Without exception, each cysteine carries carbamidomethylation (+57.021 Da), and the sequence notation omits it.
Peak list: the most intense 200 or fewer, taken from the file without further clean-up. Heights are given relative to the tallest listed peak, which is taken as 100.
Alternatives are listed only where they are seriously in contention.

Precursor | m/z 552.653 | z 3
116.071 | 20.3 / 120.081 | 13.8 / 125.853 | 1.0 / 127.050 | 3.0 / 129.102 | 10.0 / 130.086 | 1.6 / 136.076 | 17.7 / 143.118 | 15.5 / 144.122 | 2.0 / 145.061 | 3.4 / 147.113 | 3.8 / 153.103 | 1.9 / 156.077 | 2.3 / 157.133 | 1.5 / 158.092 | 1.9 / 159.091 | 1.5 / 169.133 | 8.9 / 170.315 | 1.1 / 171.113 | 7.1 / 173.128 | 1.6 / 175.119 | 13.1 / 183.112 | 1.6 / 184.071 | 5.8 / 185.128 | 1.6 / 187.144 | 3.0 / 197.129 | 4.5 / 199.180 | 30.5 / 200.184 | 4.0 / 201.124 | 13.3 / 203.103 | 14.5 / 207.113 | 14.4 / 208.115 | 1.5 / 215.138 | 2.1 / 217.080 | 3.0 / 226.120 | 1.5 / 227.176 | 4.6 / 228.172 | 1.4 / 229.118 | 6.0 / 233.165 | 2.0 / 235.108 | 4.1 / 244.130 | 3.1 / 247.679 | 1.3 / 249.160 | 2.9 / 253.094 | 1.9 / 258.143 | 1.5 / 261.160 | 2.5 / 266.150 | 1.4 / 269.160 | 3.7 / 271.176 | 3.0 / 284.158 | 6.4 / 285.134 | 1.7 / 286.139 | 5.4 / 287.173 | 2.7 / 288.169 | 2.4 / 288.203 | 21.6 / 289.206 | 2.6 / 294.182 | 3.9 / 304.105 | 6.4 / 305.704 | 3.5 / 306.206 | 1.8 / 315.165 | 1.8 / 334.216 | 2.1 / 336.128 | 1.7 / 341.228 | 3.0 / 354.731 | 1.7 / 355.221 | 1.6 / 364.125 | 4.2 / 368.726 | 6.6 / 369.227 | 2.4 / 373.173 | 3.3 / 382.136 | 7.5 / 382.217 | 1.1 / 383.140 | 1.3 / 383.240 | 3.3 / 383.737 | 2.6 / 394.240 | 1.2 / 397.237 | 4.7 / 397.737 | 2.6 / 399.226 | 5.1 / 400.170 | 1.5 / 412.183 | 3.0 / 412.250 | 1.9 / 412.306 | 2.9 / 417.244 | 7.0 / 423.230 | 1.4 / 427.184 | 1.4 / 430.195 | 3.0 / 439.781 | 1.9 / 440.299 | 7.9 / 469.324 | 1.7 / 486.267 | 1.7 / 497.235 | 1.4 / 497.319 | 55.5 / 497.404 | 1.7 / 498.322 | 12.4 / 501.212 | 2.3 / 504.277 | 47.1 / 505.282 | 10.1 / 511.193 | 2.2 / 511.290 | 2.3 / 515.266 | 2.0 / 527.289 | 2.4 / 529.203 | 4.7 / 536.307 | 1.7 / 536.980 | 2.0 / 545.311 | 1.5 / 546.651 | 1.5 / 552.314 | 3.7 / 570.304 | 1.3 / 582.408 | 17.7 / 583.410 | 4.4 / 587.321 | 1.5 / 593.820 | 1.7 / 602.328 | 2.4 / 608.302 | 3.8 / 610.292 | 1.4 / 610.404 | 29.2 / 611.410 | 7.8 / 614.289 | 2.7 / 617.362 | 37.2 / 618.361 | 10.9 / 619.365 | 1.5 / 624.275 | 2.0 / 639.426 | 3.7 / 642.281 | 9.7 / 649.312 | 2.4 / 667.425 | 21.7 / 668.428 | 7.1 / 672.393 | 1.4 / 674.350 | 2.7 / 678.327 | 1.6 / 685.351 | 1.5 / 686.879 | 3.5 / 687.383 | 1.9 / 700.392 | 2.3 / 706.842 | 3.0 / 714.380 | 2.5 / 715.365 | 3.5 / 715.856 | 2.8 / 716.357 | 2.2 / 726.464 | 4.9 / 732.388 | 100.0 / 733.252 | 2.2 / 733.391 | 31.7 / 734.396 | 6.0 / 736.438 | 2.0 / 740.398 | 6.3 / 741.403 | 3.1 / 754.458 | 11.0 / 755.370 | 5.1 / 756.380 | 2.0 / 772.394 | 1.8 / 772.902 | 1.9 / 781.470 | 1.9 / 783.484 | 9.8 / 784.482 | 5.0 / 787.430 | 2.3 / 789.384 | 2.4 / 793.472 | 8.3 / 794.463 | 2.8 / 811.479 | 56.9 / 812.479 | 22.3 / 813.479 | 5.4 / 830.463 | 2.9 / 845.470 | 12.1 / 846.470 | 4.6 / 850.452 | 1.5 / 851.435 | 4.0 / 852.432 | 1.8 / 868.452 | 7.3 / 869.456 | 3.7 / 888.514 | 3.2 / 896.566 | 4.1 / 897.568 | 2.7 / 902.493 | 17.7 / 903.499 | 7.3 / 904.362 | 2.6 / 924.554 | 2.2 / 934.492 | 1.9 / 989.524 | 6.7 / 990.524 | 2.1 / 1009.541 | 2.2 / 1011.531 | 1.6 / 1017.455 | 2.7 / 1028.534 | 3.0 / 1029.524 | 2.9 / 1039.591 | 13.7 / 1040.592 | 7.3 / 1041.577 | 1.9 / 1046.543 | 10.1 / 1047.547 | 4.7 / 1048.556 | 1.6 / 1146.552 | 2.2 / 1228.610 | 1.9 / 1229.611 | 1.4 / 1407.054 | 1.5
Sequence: RIAVGIGSGIDISELR, firm
Mods: none
Molecular formula: C71H126N22O23
Calculated monoisotopic mass: 1654.9366 Da
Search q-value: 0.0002
Source protein: VWFA domain-containing protein (PMEA_00009234, A0AAU9WQ06)
Position in protein: 763-778
Observed mass: 1654.937 Da
Residues whose order the peaks leave open: R1-A3
Annotated peaks: 175.119 is y1, 288.203 is y2, 417.244 is y3, 504.277 is y4, 617.362 is y5, 732.388 is y6, 845.470 is y7, 902.493 is y8, 989.524 is y9, 1046.543 is y10, 341.228 is b3, 440.299 is b4, 497.319 is b5, 249.160 is b5 2+, 610.404 is b6, 305.704 is b6 2+, 667.425 is b7, 334.216 is b7 2+, 754.458 is b8, 811.479 is b9, 924.554 is b10, 1039.591 is b11, 158.092 is y1-NH3, 271.176 is y2-NH3, 486.267 is y4-H2O, 244.130 is y4-NH3 2+, 714.380 is y6-H2O, 715.365 is y6-NH3, 1028.534 is y10-H2O, 1029.524 is y10-NH3, 515.266 is y10-NH3 2+, 736.438 is b8-H2O, 368.726 is b8-H2O 2+, 793.472 is b9-H2O, 397.237 is b9-H2O 2+, 511.290 is b11-H2O 2+, 412.306 is a4, 469.324 is a5, 582.408 is a6, 639.426 is a7, 726.464 is a8, 783.484 is a9, 896.566 is a10, 546.651 is prec-H2O 3+, 127.050 is int(GS-H2O), 143.118 is int(AV-CO), 145.061 is int(GS), 157.133 is int(IA-CO), 171.113 is int(AV), 173.128 is int(IS-CO), 183.112 is int(IS-H2O), 185.128 is int(IA), 201.124 is int(IS), 217.080 is int(SE), 229.118 is int(ID), 258.143 is int(IGS), 286.139 is int(GID), 315.165 is int(GIGS), 373.173 is int(SGID), 399.226 is int(GIDI), 144.122 is int(AV-CO) M+1, 289.206 is y2 M+1, 306.206 is b6 2+ M+1, 369.227 is b8-H2O 2+ M+1, 397.737 is b9-H2O 2+ M+1, 498.322 is b5 M+1, 505.282 is y4 M+1, 583.410 is a6 M+1, 611.410 is b6 M+1, 618.361 is y5 M+1, 619.365 is y5 M+2, 668.428 is b7 M+1, 733.391 is y6 M+1, 734.396 is y6 M+2, 784.482 is a9 M+1, 812.479 is b9 M+1, 813.479 is b9 M+2, 846.470 is y7 M+1, 897.568 is a10 M+1, 903.499 is y8 M+1, 990.524 is y9 M+1, 1040.592 is b11 M+1, 1047.547 is y10 M+1, 1048.556 is y10 M+2

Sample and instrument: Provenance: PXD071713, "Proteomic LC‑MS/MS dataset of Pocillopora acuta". Taxon: Pocillopora acuta. Conditions of this sample: material: whole larvae (pool of 10); time: stage 4 settler. The digestion used trypsin. Precursors were fragmented using HCD; instrument: Q Exactive HF.